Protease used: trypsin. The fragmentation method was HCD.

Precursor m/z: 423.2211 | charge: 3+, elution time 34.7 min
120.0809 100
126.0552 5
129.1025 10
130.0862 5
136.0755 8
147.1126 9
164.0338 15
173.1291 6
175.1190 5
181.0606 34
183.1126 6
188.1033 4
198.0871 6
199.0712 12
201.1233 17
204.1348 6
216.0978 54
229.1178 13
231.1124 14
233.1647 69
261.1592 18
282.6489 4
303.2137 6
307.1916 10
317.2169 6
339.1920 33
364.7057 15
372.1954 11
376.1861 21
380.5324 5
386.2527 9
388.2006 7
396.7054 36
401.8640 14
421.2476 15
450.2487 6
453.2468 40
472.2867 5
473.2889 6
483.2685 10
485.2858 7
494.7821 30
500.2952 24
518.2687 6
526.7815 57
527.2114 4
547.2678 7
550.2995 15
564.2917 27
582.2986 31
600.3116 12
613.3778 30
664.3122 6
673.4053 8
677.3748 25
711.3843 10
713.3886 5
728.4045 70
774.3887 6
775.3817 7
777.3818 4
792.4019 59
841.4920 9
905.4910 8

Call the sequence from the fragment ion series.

The precursor's neutral mass is 1266.641 Da, given m/z 423.2211 and charge 3+.

The y ions, taken from the C-terminus, build up from water plus a proton (19.018):
y1 147.1126: +128.0948 = K
y2 303.2137: +156.1011 = R
y3 450.2487: +147.0350 = M(+15.99)
y4 564.2917: +114.0430 = N
y5 677.3748: +113.0831 = L/I
y6 792.4019: +115.0271 = D
y7 905.4910: +113.0891 = L/I
Remainder from the last y ion to MH+: 362.16 = a stretch of undetermined residues

Putting the steps together: [362.16 Da]LDLNM(+15.99)RK. This is not a full sequence. L is written for L/I.

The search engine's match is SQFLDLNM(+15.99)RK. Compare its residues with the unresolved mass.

362.16 Da is SQF, whose residues add up to 362.159.
Its calculated mass is 1266.639 Da, and the precursor gives 1266.641.

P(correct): 0.99
Peak labels:
120.0809	imm(F)
129.1025	y1-H2O
130.0862	y1-NH3
147.1126	y1
188.1033	a2
198.0871	b2-H2O
199.0712	b2-NH3
201.1233	int LD-CO
216.0978	b2
229.1178	int LD
233.1647	int FL-CO
261.1592	int FL
282.6489	y4(2+)
303.2137	y2
307.1916	y5-CH4SO(2+)
339.1920	y5(2+)
364.7057	y6-CH4SO(2+)
376.1861	int FLD
386.2527	y3-CH4SO
396.7054	y6(2+)
421.2476	y7-CH4SO(2+)
450.2487	y3
453.2468	y7(2+)
494.7821	y8-CH4SO(2+)
500.2952	y4-CH4SO
518.2687	y8-NH3(2+)
526.7815	y8(2+)
547.2678	y4-NH3
564.2917	y4
582.2986	y9-NH3(2+)
613.3778	y5-CH4SO
677.3748	y5
728.4045	y6-CH4SO
774.3887	y6-H2O
775.3817	y6-NH3
792.4019	y6
841.4920	y7-CH4SO
905.4910	y7